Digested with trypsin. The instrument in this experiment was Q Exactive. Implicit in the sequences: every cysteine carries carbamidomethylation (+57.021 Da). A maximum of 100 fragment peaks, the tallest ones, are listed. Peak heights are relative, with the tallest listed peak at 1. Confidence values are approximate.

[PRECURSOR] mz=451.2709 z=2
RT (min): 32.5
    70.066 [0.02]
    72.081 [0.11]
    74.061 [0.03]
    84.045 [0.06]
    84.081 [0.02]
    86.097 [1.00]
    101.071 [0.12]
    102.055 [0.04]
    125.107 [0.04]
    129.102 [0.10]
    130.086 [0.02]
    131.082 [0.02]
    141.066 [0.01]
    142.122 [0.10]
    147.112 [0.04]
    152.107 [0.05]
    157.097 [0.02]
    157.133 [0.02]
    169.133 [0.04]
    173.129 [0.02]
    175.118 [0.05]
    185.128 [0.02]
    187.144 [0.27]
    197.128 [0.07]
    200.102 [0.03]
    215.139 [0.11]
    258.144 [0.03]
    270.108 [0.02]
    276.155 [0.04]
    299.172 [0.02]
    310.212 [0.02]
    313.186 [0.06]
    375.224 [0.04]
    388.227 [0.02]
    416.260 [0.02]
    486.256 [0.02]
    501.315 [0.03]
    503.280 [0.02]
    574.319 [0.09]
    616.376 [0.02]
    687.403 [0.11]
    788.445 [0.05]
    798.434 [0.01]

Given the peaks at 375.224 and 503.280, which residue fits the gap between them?
Gap: 128.056 | Match: glutamine (Q) | Residue mass: 128.059

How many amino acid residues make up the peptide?
Peptide length = 8 residues.

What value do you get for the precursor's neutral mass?
The m/z less the proton mass (1.00728), all multiplied by 2, is 900.527 Da.

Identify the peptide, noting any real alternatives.
LTLAQVEK, very strong, 99%

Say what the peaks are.
imm V 72.081
imm T 74.061
imm E-H2O 84.045
imm K-NH3 84.081
imm L/I 86.097
imm Q 101.071
imm E 102.055
y1-H2O 129.102
y1-NH3 130.086
y1 147.112
int LA-CO 157.133
int LA 185.128
a2 187.144
b2-H2O 197.128
int AQ 200.102
b2 215.139
y2-H2O 258.144
y2 276.155
int AQV 299.172
b3-H2O 310.212
int LAQ 313.186
y3 375.224
y4-NH3 486.256
y4 503.280
y5 574.319
y6 687.403
y7 788.445

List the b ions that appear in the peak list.
b2.